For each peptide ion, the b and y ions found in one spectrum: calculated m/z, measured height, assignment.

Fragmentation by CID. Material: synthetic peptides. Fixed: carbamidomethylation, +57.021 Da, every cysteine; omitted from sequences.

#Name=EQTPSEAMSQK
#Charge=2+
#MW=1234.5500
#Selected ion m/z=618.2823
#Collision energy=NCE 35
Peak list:
258.108:7 = b2
275.171:3 = y2
359.156:5 = b3
362.203:37 = y3
439.208:48 = y8²⁺
456.209:1 = b4
489.732:26 = y9²⁺
493.244:15 = y4
564.281:26 = y5
672.284:1 = b6
693.324:7 = y6
743.321:1 = b7
780.356:6 = y7
874.361:2 = b8
877.408:100 = y8
961.393:1 = b9
978.456:22 = y9
1089.452:32 = b10
1106.515:1 = y10

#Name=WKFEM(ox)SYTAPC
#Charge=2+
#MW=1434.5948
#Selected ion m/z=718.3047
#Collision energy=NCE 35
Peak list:
276.101:64 = y2
315.182:1 = b2
347.138:6 = y3
413.184:1 = b6²⁺
448.186:2 = y4
462.250:1 = b3
494.715:1 = b7²⁺
545.239:1 = b8²⁺
580.758:1 = b9²⁺
591.293:1 = b4
611.249:2 = y5
625.265:1 = y10²⁺
629.284:4 = b10²⁺
698.281:2 = y6
738.328:2 = b5
825.360:1 = b6
845.317:1 = y7
974.359:1 = y8
988.423:7 = b7
1089.471:10 = b8
1121.428:3 = y9
1160.508:100 = b9
1249.523:1 = y10
1257.561:1 = b10

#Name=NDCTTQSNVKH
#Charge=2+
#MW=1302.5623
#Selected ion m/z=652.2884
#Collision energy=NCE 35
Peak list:
230.077:7 = b2
284.172:10 = y2
356.690:2 = y6²⁺
383.240:8 = y3
390.108:14 = b3
407.214:2 = y7²⁺
457.738:2 = y8²⁺
491.155:9 = b4
497.283:13 = y4
537.753:100 = y9²⁺
584.315:31 = y5
592.203:7 = b5
595.267:56 = y10²⁺
712.374:11 = y6
720.262:6 = b6
807.294:6 = b7
813.421:28 = y7
914.469:31 = y8
921.337:5 = b8
1020.405:24 = b9
1074.500:9 = y9
1148.500:13 = b10
1189.527:5 = y10

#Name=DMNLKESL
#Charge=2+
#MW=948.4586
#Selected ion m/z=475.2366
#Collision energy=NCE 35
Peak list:
132.102:1 = y1
219.134:50 = y2
247.075:30 = b2
295.181:1 = y5²⁺
348.177:5 = y3
352.203:4 = y6²⁺
361.118:28 = b3
366.173:1 = b6²⁺
409.689:19 = b7²⁺
417.723:5 = y7²⁺
476.271:1 = y4
589.356:29 = y5
602.297:4 = b5
703.398:100 = y6
731.339:14 = b6
818.371:28 = b7
834.439:1 = y7

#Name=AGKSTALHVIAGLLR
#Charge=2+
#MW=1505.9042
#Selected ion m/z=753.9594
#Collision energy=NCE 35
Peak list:
257.161:2 = b3
288.203:2 = y2
315.184:1 = b7²⁺
344.193:4 = b4
371.253:1 = y7²⁺
383.714:1 = b8²⁺
401.287:2 = y3
433.248:1 = b9²⁺
439.782:2 = y8²⁺
445.241:4 = b5
458.309:16 = y4
496.324:1 = y9²⁺
516.278:10 = b6
525.309:1 = b11²⁺
529.346:25 = y5
531.843:2 = y10²⁺
553.819:1 = b12²⁺
582.367:3 = y11²⁺
610.362:2 = b13²⁺
625.883:25 = y12²⁺
629.362:25 = b7
642.430:48 = y6
666.904:1 = b14²⁺
689.930:22 = y13²⁺
718.441:4 = y14²⁺
741.498:27 = y7
766.421:17 = b8
865.489:29 = b9
878.557:100 = y8
978.573:16 = b10
991.641:49 = y9
1049.610:13 = b11
1062.678:27 = y10
1106.632:3 = b12
1163.726:21 = y11
1219.716:5 = b13
1250.758:21 = y12
1332.800:7 = b14
1378.853:1 = y13